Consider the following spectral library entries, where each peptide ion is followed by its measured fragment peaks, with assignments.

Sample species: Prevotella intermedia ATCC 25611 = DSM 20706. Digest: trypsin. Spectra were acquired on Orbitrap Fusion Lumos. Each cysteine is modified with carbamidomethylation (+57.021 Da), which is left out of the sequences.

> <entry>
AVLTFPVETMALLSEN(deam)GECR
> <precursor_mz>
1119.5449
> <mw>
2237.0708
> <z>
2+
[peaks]
mass=120.080;height=15 "imm(F)" / mass=129.102;height=27 / mass=143.118;height=16 "a2" / mass=147.113;height=27 / mass=169.133;height=16
mass=171.113;height=24 "b2" / mass=178.249;height=40 / mass=211.108;height=27 / mass=228.134;height=17 / mass=234.145;height=48
mass=284.197;height=14 "b3" / mass=296.197;height=13 / mass=306.181;height=16 / mass=324.192;height=14 / mass=326.170;height=20 "int(PVE)"
mass=331.162;height=32 / mass=335.149;height=14 "y2" / mass=348.188;height=98 / mass=367.235;height=41 "b4-H2O" / mass=385.245;height=17 "b4"
mass=401.218;height=14 / mass=403.230;height=21 / mass=461.272;height=50 "int(VLTF)" / mass=463.230;height=23 / mass=471.262;height=43
mass=484.241;height=29 / mass=521.214;height=96 "y4" / mass=549.277;height=13 / mass=574.358;height=33 / mass=577.274;height=45
mass=584.345;height=31 / mass=587.350;height=13 / mass=601.332;height=14 / mass=636.240;height=23 "y5" / mass=690.353;height=19
mass=701.843;height=15 / mass=721.424;height=17 / mass=722.429;height=23 / mass=771.418;height=17 / mass=805.383;height=43
mass=852.316;height=19 "y7" / mass=904.453;height=26 / mass=935.553;height=22 / mass=936.556;height=26 / mass=965.400;height=20 "y8"
mass=978.494;height=18 / mass=1005.027;height=19 / mass=1017.537;height=16 / mass=1044.610;height=50 / mass=1045.612;height=91
mass=1078.484;height=35 "y9" / mass=1110.082;height=13 / mass=1149.521;height=29 "y10" / mass=1173.544;height=15 / mass=1190.572;height=20
mass=1191.574;height=32 / mass=1301.626;height=22 / mass=1331.705;height=17 / mass=1381.596;height=25 / mass=1435.732;height=14
mass=1510.646;height=19 "y13" / mass=1541.842;height=14 / mass=1706.775;height=100 "y15" / mass=1774.897;height=16 "b17"
$$$$
Estimated confidence: very strong

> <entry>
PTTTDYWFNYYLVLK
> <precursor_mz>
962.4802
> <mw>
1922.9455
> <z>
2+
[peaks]
mass=120.081;height=17 "imm(F)" / mass=129.102;height=33 "y1-H2O" / mass=130.086;height=31 "y1-NH3" / mass=136.076;height=100 "imm(Y)" / mass=147.113;height=46 "y1"
mass=159.091;height=16 "imm(W)" / mass=171.113;height=93 "a2" / mass=181.097;height=68 "b2-H2O" / mass=185.092;height=24 / mass=185.165;height=12 "int(LV-CO)"
mass=199.108;height=74 "b2" / mass=213.160;height=14 "int(LV)" / mass=242.186;height=18 "y2-H2O" / mass=260.197;height=83 "y2" / mass=262.119;height=15 "int(FN)"
mass=277.155;height=15 "int(YL)" / mass=278.114;height=13 "int(NY)" / mass=282.145;height=78 "b3-H2O" / mass=300.120;height=14 "int(TTD-H2O)" / mass=300.156;height=18 "b3"
mass=318.130;height=32 "int(TTD)" / mass=350.150;height=15 "int(YW)" / mass=359.266;height=47 "y3" / mass=365.183;height=18 / mass=376.223;height=16 "int(YLV)"
mass=383.193;height=19 "b4-H2O" / mass=401.202;height=13 "b4" / mass=419.178;height=13 "int(TTTD)" / mass=425.183;height=18 "int(FNY)" / mass=434.203;height=13
mass=441.177;height=23 "int(NYY)" / mass=448.198;height=16 "int(WFN)" / mass=472.350;height=40 "y4" / mass=480.210;height=16 / mass=498.220;height=24 "b5-H2O"
mass=516.231;height=71 "b5" / mass=554.262;height=26 "int(NYYL)" / mass=588.246;height=19 "int(FNYY)" / mass=616.331;height=18 / mass=635.414;height=39 "y5"
mass=645.279;height=24 / mass=651.300;height=17 "a6" / mass=661.285;height=16 "b6-H2O" / mass=679.296;height=21 "b6" / mass=701.328;height=17
mass=798.476;height=29 "y6" / mass=800.403;height=12 / mass=837.380;height=20 "a7" / mass=865.377;height=27 "b7" / mass=912.519;height=44 "y7"
mass=1012.441;height=13 "b8" / mass=1059.589;height=89 "y8" / mass=1091.443;height=15 / mass=1120.601;height=17 / mass=1126.481;height=30 "b9"
mass=1245.665;height=78 "y9" / mass=1289.551;height=24 "b10" / mass=1408.733;height=33 "y10" / mass=1523.756;height=19 "y11" / mass=1524.759;height=22 "y11 13C"
mass=1624.802;height=20 "y12" / mass=1625.803;height=22 "y12 13C" / mass=1725.862;height=15 "y13" / mass=1726.848;height=22
$$$$
Estimated confidence: very strong

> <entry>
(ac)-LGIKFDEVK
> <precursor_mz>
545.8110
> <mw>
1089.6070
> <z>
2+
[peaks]
mass=84.081;height=11 "imm(K-NH3)" / mass=86.097;height=10 "imm(L/I)" / mass=110.097;height=2 / mass=128.108;height=9 "a1" / mass=129.097;height=2
mass=129.103;height=46 "y1-H2O" / mass=130.087;height=17 "y1-NH3" / mass=139.124;height=7 / mass=143.119;height=4 "int(GI-CO)" / mass=147.107;height=2
mass=147.114;height=40 "y1" / mass=167.119;height=17 / mass=171.114;height=7 "int(GI)" / mass=185.130;height=2 "a2" / mass=195.104;height=3
mass=195.115;height=53 "b2-H2O" / mass=213.125;height=13 "b2" / mass=228.173;height=3 "y2-H2O" / mass=246.184;height=36 "y2" / mass=263.105;height=2 "int(FD)"
mass=308.200;height=3 "b3-H2O" / mass=357.217;height=6 "y3-H2O" / mass=374.701;height=2 "y6-NH3++" / mass=375.228;height=7 "y3" / mass=383.215;height=6 "y6++"
mass=391.201;height=2 "int(KFD)" / mass=392.149;height=7 "int(FDE)" / mass=436.296;height=4 "b4-H2O" / mass=451.757;height=2 / mass=468.268;height=4 "y8++"
mass=480.268;height=8 / mass=490.256;height=7 "y4" / mass=491.219;height=4 "int(FDEV)" / mass=495.274;height=3 / mass=502.235;height=2
mass=514.300;height=5 / mass=520.245;height=7 "int(KFDE)" / mass=527.805;height=2 / mass=528.301;height=3 / mass=536.737;height=3
mass=536.811;height=100 "precursor-H2O++" / mass=565.354;height=2 / mass=583.366;height=5 "b5-H2O" / mass=591.320;height=2 / mass=601.304;height=2
mass=619.315;height=9 "y5-H2O" / mass=633.330;height=3 / mass=637.326;height=34 "y5" / mass=698.394;height=11 "b6-H2O" / mass=716.405;height=2 "b6"
mass=732.399;height=2 / mass=746.379;height=3 / mass=765.422;height=25 "y6" / mass=789.422;height=7 / mass=799.442;height=3
mass=809.426;height=2 / mass=827.438;height=16 "b7-H2O" / mass=845.448;height=5 "b7" / mass=878.506;height=23 "y7" / mass=898.513;height=2
mass=902.507;height=2 / mass=926.507;height=3 "b8-H2O" / mass=935.529;height=6 "y8" / mass=959.528;height=4
$$$$
Estimated confidence: strong